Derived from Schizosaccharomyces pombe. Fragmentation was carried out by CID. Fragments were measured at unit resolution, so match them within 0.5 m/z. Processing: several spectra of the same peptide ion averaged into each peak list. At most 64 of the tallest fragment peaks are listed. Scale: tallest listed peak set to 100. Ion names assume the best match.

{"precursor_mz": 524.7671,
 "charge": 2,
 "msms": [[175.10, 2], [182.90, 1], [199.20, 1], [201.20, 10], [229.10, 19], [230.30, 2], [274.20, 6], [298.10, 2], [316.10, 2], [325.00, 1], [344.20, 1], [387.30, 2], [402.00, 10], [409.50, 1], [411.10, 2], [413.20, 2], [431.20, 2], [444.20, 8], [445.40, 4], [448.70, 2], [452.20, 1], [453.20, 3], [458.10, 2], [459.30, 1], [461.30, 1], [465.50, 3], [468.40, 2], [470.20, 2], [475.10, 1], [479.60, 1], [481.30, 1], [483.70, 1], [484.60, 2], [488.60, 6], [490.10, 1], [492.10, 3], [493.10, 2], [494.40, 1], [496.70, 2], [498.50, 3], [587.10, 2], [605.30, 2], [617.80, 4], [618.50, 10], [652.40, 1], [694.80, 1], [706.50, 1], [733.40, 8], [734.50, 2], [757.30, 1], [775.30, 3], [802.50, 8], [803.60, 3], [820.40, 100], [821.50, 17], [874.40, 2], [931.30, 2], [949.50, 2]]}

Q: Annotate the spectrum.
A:
274.20 → y2 +VR
387.30 → y3 +I
444.20 → y4 +G
618.50 → y6 +SS
733.40 → y7 +D
820.40 → y8 +S
949.50 → y9 +E
229.10 → b2 +VE
431.20 → b4 +SD
775.30 → b8
802.50 → y8-H2O
402.00 → y8-H2O^2
201.20 → a2
734.50 → y7 13C
803.60 → y8-H2O 13C
821.50 → y8 13C

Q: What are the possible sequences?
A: VESDSSGIVR
P(correct): 99%

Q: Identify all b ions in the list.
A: b2, b4 and b8.

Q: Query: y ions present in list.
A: y2, y3, y4, y6, y7, y8 and y9.

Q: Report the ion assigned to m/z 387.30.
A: The annotation at m/z 387.30 is y3, which stands for the last 3 residues (IVR), charge 1+.

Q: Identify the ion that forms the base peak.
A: m/z 820.40 represents y8, namely the last 8 residues (SDSSGIVR), charge 1+.